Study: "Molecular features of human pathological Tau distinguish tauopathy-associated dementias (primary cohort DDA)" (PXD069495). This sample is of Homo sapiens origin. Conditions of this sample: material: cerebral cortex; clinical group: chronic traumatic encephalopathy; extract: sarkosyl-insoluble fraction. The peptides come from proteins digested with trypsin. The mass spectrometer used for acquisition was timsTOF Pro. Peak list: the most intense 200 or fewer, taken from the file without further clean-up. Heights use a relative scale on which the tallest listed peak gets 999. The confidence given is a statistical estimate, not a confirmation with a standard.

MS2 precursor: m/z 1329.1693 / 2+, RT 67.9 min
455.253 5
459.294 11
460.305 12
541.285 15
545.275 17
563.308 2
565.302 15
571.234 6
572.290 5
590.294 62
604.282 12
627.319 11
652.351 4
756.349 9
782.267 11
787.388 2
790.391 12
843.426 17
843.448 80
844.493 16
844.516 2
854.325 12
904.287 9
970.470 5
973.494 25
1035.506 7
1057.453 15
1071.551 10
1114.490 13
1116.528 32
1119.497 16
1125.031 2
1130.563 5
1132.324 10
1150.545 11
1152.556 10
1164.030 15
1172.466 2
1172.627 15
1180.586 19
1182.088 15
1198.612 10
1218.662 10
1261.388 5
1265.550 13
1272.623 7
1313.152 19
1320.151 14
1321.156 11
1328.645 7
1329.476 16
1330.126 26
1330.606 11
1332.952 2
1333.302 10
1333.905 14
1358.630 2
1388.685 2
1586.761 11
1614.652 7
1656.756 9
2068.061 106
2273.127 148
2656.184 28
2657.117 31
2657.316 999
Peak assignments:
459.294: y4
843.448: y8
1071.551: y10
2068.061: y19
590.294: b5
843.426: b8
1130.563: b10
1358.630: b12
1586.761: b14
572.290: b5-H2O
1320.151: precursor-H2O²⁺
2657.316: precursor
Rank 1: VQAQYPGVC(+71.04)INNEVVEPSAEQIAK
Posterior probability: 0.60
Alternatives: anything else - 0.40